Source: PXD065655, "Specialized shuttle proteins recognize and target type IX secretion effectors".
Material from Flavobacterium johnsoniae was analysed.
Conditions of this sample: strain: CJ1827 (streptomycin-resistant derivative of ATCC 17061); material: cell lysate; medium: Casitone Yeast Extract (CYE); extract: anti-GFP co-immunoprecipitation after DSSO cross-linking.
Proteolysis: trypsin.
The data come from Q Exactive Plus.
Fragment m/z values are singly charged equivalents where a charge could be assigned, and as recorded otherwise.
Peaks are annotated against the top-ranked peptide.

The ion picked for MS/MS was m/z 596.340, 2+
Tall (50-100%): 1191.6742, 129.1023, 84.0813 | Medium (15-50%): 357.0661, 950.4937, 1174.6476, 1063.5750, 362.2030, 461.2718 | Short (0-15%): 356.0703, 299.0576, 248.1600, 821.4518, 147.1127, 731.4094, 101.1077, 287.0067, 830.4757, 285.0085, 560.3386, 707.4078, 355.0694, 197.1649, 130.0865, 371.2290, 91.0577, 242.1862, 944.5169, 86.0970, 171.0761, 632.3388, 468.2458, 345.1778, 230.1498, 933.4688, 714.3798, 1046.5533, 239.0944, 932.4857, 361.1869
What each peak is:
147.1127  y1 +K
248.1600  y2 +T
362.2030  y3 +N
461.2718  y4 +V
560.3386  y5 +V
707.4078  y6 +F
821.4518  y7 +N
950.4937  y8 +E
1063.5750  y9 +L
242.1862  b2 +KL
371.2290  b3 +E
632.3388  b5 +NF
731.4094  b6 +V
830.4757  b7 +V
944.5169  b8 +N
129.1023  y1-H2O
130.0865  y1-NH3
230.1498  y2-H2O
345.1778  y3-NH3
932.4857  y8-H2O
933.4688  y8-NH3
1046.5533  y9-NH3
468.2458  b4-NH3
714.3798  b6-NH3
101.1077  a1
1191.6742  prec
361.1869  int NFV
84.0813  imm(K-NH3)
86.0970  imm(L/I)
Best candidate: KLENFVVNTK (high)
Chemical formula: C54H90N14O16 | Calculated monoisotopic mass: 1190.6659 Da | Cleavages seen: 9 of 9 | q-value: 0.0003 | Order not fixed by the main ion series: none